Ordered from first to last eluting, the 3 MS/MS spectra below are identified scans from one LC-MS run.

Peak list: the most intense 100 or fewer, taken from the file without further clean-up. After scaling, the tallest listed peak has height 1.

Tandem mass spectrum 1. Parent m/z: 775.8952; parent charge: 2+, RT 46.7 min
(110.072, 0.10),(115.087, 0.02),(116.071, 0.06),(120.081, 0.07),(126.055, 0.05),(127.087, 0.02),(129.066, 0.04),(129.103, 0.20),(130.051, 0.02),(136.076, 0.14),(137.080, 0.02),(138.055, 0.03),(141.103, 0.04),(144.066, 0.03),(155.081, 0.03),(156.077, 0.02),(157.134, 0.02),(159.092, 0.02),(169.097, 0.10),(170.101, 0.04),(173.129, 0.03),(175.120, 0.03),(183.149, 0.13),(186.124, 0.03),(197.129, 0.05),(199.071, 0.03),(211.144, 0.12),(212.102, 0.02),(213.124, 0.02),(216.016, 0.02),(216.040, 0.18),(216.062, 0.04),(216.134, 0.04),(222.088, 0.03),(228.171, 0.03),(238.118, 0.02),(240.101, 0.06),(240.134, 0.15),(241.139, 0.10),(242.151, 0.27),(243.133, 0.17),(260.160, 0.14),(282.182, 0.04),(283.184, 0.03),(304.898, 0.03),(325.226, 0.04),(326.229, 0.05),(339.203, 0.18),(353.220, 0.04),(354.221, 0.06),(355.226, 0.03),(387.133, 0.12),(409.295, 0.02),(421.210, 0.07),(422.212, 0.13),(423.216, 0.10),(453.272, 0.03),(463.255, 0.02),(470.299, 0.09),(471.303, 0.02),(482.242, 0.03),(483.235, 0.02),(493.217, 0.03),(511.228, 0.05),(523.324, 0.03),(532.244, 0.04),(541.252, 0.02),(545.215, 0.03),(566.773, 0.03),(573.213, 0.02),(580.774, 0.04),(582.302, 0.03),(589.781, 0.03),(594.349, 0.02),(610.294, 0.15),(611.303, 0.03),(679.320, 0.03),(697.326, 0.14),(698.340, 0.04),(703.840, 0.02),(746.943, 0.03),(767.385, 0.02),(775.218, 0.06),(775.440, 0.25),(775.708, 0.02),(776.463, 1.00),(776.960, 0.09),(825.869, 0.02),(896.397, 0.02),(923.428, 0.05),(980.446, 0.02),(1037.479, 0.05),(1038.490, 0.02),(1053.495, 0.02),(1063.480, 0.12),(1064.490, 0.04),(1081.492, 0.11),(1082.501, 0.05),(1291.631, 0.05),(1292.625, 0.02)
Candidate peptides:
1. AGASSHVSPEGTPIQL (prob. 99%)
Formula: C66H107N19O24 | Calculated mass: 1549.7736 Da | Protein: Uncharacterized protein (HERILL_LOCUS5467, A0A7R8ULW8) | Position in protein: 61-76
Marked peaks:
imm. H	110.072
b2	129.066
y2-18	242.151
y2-17	243.133
y2	260.160
PIQ internal	339.203
y4-17	453.272
y4	470.299
y4 M+1	471.303
a6	483.235
b6-18	493.217
b6	511.228
b12-18^2	532.244
b12^2	541.252
b13-18^2	580.774
a7	582.302
b13^2	589.781
b7	610.294
b8-18	679.320
b8	697.326
precursor-17^2	767.385
b10	923.428
b11	980.446
a12	1053.495
b12-18	1063.480
b12-18 M+1	1064.490
b12	1081.492
b12 M+1	1082.501
b14	1291.631
b14 M+1	1292.625

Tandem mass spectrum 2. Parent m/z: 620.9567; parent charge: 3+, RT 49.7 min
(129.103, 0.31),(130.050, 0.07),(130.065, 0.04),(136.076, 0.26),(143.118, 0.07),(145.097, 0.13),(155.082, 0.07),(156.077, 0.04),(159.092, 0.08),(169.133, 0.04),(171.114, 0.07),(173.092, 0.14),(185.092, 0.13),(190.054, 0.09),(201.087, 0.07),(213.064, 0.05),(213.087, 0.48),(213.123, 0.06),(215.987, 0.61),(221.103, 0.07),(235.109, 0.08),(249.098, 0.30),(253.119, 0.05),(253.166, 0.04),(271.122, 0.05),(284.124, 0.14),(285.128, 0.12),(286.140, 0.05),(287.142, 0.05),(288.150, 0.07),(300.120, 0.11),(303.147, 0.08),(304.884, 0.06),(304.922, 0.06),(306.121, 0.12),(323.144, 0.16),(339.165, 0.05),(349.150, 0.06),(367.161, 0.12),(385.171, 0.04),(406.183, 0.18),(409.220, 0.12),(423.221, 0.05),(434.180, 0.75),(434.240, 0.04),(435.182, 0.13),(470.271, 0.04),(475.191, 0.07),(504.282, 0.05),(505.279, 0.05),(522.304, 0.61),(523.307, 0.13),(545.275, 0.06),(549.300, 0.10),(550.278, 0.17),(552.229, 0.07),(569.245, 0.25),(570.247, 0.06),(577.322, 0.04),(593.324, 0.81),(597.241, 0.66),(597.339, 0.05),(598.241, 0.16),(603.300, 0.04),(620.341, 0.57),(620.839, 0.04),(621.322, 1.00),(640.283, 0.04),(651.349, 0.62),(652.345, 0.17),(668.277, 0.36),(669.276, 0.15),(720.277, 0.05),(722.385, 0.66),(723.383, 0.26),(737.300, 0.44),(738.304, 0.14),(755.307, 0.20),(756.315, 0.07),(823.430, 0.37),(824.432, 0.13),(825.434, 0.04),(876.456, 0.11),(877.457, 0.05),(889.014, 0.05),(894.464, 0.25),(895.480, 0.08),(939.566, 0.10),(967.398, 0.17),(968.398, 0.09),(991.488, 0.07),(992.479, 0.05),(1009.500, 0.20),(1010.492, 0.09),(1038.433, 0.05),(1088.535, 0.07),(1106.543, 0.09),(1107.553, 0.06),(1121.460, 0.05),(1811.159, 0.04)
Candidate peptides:
1. (-17.03)-QHGQYASPDATAEIRSF (prob. 99%)
Formula: C81H117N23O28 | Calculated mass: 1859.8438 Da | Protein: Uncharacterized protein (HERILL_LOCUS13176, A0A7R8YZ13) | Position in protein: 17-33
Marked peaks:
imm. Y	136.076
AT-28 internal	145.097
AT-18 internal	155.082
AT internal	173.092
SP internal	185.092
AE internal	201.087
PD internal	213.087
a2	221.103
y2-18	235.109
b2	249.098
y2	253.119
PDA internal	284.124
SPD internal	300.120
b3	306.121
HGQ internal	323.144
GQY internal	349.150
PDAT internal	385.171
a4	406.183
y3	409.220
b4	434.180
b4 M+1	435.182
AEIR internal	470.271
b9-18^2	475.191
y4-17	505.279
y4	522.304
y4 M+1	523.307
y10-17^2	545.275
a5	569.245
a5 M+1	570.247
b5	597.241
b5 M+1	598.241
a6	640.283
y5	651.349
b6	668.277
b6 M+1	669.276
y6	722.385
y6 M+1	723.383
b7-18	737.300
b7-18 M+1	738.304
b7	755.307
b7 M+1	756.315
y7	823.430
y7 M+1	824.432
y7 M+2	825.434
y8-18	876.456
y8-18 M+1	877.457
y8	894.464
b9	967.398
b9 M+1	968.398
y9-18	991.488
y9-17	992.479
y9	1009.500
b10	1038.433
y10-18	1088.535
y10	1106.543
y10 M+1	1107.553
b11-18	1121.460

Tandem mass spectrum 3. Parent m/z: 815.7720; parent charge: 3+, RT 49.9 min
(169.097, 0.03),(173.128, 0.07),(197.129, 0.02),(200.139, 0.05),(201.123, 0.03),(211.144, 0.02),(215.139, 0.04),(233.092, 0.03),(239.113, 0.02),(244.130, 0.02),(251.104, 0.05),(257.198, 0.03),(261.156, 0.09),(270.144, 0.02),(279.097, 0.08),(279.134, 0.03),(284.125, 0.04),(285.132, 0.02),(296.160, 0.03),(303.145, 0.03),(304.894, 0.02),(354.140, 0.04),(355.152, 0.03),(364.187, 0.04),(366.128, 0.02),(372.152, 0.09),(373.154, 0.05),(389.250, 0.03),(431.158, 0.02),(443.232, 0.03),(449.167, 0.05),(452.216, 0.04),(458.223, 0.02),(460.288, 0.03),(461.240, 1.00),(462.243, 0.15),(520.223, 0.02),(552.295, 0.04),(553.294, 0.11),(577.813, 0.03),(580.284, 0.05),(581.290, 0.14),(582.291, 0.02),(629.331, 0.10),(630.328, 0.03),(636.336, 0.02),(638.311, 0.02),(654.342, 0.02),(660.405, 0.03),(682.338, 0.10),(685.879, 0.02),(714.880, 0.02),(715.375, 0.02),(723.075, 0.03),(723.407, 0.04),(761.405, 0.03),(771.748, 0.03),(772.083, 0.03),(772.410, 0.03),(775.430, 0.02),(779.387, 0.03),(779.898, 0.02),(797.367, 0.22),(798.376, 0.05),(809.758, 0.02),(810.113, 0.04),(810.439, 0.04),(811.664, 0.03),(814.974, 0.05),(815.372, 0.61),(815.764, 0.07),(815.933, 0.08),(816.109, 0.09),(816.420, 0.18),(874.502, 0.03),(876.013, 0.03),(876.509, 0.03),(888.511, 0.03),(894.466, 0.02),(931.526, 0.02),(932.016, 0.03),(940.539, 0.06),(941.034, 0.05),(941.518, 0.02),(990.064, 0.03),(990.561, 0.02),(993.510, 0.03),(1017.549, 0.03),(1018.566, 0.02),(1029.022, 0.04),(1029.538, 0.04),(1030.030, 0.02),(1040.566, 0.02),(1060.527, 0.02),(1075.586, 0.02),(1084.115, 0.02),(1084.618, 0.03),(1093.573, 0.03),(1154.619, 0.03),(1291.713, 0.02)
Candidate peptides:
1. YDSTVEAAKKVVHEIDTVAKKN (prob. 99%)
Formula: C107H177N29O36 | Calculated mass: 2444.2911 Da | Protein: Apolipophorin-III (HERILL_LOCUS10316, A0A7R8UV11) | Position in protein: 168-189
Marked peaks:
y2-17	244.130
a2	251.104
y2	261.156
b2	279.097
b3	366.128
y3	389.250
b4-18	449.167
y4	460.288
y10^2	577.813
y6	660.405
b13^2	714.880
y20^3	723.075
y20^3 M+1	723.407
y7	775.430
b14^2	779.387
precursor-18^3	809.758
y16^2	876.013
y16^2 M+1	876.509
y8	888.511
y17-18^2	931.526
y17-17^2	932.016
y17^2	940.539
y17^2 M+1	941.034
y18^2	990.064
y18^2 M+1	990.561
b18^2	993.510
y9	1017.549
b19^2	1029.022
y20-17^2	1075.586
y20^2	1084.115
y20^2 M+1	1084.618
b10	1093.573
y10	1154.619
b12	1291.713

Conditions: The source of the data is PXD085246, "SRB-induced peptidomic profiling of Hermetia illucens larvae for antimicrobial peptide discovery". The sample was prepared from Hermetia illucens. The study looks for antimicrobial peptides that black soldier fly larvae make when challenged with the sulfate-reducing bacterium Desulfovibrio vulgaris. Fifth-instar larvae injected with D. vulgaris were compared with untreated control larvae by peptidomics, and upregulated peptides were screened as antimicrobial candidates. The sample: material: whole larvae; time: fifth-instar larvae, 24 h after challenge; treatment: untreated control; extract: 8 M urea lysate, ultrafiltration filtrate (peptides). A protease was not used on the sample before the peptides were measured. MS/MS on Q Exactive HF-X, fragmentation by HCD.